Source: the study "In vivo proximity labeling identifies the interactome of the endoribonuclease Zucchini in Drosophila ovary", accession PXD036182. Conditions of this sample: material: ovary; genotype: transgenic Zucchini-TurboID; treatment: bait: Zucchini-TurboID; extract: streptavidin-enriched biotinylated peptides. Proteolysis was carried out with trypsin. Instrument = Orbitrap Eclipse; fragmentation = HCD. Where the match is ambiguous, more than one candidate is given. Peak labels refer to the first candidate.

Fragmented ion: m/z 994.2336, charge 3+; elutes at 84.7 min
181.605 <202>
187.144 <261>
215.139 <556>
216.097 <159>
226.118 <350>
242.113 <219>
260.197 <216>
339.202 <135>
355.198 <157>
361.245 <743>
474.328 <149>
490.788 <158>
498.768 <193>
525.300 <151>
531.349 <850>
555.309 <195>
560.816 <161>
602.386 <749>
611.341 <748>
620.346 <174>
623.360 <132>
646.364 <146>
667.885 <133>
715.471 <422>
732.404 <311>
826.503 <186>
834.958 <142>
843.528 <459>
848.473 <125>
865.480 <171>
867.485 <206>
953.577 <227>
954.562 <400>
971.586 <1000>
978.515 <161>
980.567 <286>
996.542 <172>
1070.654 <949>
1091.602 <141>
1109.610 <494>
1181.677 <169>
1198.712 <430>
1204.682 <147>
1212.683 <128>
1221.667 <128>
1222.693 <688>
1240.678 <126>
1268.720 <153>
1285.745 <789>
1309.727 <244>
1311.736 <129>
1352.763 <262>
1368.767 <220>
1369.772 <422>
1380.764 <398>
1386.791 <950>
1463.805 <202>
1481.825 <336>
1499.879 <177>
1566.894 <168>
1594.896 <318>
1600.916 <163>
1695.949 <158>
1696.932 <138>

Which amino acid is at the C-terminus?
That is lysine (K).

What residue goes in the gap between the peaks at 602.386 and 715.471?
Observed difference: 113.085. Matching residue: leucine or isoleucine (L/I). Residue mass: 113.084.

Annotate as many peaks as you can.
260.197 (y2) | 361.245 (y3) | 474.328 (y4) | 531.349 (y5) | 602.386 (y6) | 715.471 (y7) | 843.528 (y8) | 971.586 (y9) | 1070.654 (y10) | 1198.712 (y11) | 1285.745 (y12) | 1386.791 (y13) | 1499.879 (y14) | 1600.916 (y15) | 1369.772 (y25++) | 865.480 (b7) | 498.768 (b8++) | 1109.610 (b9) | 555.309 (b9++) | 1222.693 (b10) | 1309.727 (b11) | 1380.764 (b12) | 1594.896 (b14) | 1695.949 (b15) | 848.473 (b15++) | 826.503 (y8-NH3) | 953.577 (y9-H2O) | 954.562 (y9-NH3) | 1181.677 (y11-NH3) | 1268.720 (y12-NH3) | 978.515 (b8-H2O) | 1091.602 (b9-H2O) | 1204.682 (b10-H2O) | 646.364 (b11-H2O++) | 1463.805 (b13-H2O) | 732.404 (b13-H2O++) | 215.139 (a2) | 1352.763 (a12) | 1566.894 (a14) | 216.097 (int(SQ)) | 226.118 (int(PQ)) | 339.202 (int(LPQ)) | 623.360 (int(PQLQR))

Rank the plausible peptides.
ELPQLQRMLLSATLTSQVQQLAGLTLK - 99%

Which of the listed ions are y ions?
y2, y3, y4, y5, y6, y7, y8, y9, y10, y11, y12, y13, y14, y15 and y25.

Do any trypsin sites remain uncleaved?
No cut occurred after R7, so the count is 1.

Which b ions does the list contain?
b7, b8, b9, b10, b11, b12, b14 and b15.